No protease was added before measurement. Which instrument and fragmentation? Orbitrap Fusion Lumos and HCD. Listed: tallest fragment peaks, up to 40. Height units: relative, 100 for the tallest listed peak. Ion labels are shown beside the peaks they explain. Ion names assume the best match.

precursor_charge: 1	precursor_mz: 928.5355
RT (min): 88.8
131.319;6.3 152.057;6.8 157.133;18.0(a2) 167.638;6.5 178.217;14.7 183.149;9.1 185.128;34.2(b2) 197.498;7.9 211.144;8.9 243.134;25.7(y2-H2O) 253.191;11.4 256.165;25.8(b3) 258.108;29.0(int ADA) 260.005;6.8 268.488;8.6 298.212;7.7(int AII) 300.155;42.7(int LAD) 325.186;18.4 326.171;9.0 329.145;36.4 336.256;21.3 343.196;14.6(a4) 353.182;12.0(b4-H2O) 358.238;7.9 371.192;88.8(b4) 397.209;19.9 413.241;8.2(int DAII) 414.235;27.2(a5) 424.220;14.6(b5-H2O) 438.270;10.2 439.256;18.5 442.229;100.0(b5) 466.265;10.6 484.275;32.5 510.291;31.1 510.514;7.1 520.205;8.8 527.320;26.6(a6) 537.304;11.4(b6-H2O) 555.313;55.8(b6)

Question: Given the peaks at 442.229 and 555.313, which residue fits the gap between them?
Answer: A residue mass of 113.084, that of leucine or isoleucine (L/I), matches the observed gap of 113.084.

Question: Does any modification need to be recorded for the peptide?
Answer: No.

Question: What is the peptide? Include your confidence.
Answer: ALADAIIEL
Match probability: 95%